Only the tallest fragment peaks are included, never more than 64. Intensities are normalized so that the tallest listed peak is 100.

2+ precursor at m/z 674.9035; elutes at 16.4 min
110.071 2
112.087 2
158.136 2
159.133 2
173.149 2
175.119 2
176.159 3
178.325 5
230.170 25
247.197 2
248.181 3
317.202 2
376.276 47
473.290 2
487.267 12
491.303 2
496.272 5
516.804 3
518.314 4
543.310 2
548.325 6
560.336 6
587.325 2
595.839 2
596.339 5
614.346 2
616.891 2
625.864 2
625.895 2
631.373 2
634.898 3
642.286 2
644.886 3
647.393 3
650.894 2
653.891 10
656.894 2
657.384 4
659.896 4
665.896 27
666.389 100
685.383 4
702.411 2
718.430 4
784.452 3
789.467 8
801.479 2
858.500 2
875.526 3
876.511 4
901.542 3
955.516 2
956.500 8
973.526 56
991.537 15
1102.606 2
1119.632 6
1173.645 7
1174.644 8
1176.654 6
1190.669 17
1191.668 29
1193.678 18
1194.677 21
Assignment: [TMT6plex]-SSRAAVGN[Deamidated]K[TMT6plex]
Confidence: high
Modifications: a TMT 6/10/11-plex tag on the N-terminus, deamidation on N8 and a TMT 6/10/11-plex tag on K9
Elemental formula: C51[13C]8H103N15[15N]2O18
Calculated monoisotopic mass: 1347.7876 Da
Precursor mass error: +3.6 ppm
Share of listed intensity explained: 61%
Bond coverage: 8 of 8
Species: Mus musculus
Stretches of unproven order: none
Peak labels: 112.087 is Imm-R-NH3, 230.170 is whole tag, 317.202 is b1, 376.276 is y1, 473.290 is y7 2+, 487.267 is b8 2+, 491.303 is y2, 516.804 is y8 2+, 543.310 is b3-NH3, 548.325 is y3, 560.336 is b3, 614.346 is b4-NH3, 631.373 is b4, 647.393 is y4, 665.896 is parent-H2O 2+, 666.389 is parent-NH3 2+, 685.383 is b5-NH3, 702.411 is b5, 718.430 is y5, 784.452 is b6-NH3, 789.467 is y6, 801.479 is b6, 858.500 is b7, 955.516 is b8-H2O, 956.500 is b8-NH3, 973.526 is b8

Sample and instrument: The sample derives from Mus musculus. Experimental condition: strain: C57BL/6J; material: quadriceps muscle; extract: TiO2 phosphopeptide enrichment (acetyl-lysine flow-through); sex: male; mixed groups: young, aged, aged + Corylin, pooled reference. The protein sample was treated with trypsin for digestion. Acquired on Orbitrap Fusion Lumos.